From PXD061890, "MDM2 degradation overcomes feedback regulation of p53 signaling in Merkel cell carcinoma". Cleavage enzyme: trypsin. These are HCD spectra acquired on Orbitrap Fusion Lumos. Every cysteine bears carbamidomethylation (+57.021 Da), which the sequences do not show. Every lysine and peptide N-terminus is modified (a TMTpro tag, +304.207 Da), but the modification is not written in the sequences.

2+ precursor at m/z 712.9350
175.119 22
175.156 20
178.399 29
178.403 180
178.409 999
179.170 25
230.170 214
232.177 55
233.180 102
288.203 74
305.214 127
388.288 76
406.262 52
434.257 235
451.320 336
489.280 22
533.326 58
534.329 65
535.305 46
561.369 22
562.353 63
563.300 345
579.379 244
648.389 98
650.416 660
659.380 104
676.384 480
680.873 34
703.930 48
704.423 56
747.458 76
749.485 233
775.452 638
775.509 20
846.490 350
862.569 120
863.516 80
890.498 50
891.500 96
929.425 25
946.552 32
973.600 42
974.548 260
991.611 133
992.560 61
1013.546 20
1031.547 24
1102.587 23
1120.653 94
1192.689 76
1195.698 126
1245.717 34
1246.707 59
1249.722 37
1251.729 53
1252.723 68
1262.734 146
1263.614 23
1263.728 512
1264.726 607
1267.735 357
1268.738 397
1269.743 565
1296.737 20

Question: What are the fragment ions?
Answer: y3 650.416, b4 775.452, b3 676.384, b5 846.490, b2 563.300, y1 451.320, b6 974.548, y2 579.379, b1 434.257, y4 749.485, y6 991.611, whole tag 305.214, y5 862.569, a3 648.389, a4 747.458, y2-NH3 562.353, precursor-NH3++ 704.423, a1 406.262, precursor-H2O++ 703.930, a2 535.305, y6-H2O 973.600, a6 946.552, y2-H2O 561.369

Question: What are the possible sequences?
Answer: EELVAQK
Probability correct: 0.99